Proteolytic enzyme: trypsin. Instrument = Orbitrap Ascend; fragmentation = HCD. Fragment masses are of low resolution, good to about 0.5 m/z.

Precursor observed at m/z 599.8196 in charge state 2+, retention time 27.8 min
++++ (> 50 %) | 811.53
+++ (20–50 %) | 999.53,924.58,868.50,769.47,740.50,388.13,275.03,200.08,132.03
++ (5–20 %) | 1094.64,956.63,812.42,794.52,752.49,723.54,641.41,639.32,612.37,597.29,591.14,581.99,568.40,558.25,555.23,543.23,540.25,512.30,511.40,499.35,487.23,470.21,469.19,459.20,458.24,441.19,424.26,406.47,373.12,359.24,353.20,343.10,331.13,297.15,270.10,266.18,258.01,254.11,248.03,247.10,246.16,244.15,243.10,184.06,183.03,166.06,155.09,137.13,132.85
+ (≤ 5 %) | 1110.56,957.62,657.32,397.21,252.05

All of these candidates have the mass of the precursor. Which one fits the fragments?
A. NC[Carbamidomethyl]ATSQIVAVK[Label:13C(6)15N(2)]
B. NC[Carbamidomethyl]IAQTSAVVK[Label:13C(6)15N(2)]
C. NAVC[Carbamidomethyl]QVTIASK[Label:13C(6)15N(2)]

B, peptide NC[Carbamidomethyl]IAQTSAVVK[Label:13C(6)15N(2)]. The b and y ion matches total 7 for A, 14 for B and 4 for C.

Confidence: confident, 99%
Fragment ions: 137.13 y1-18, 155.09 y1, 247.10 a2, 254.11 y2, 258.01 b2-17, 275.03 b2, 353.20 y3, 388.13 b3, 424.26 y4, 441.19 b4-18, 459.20 b4, 511.40 y5, 612.37 y6, 740.50 y7, 794.52 y8-17, 811.53 y8, 812.42 y8 iso1, 924.58 y9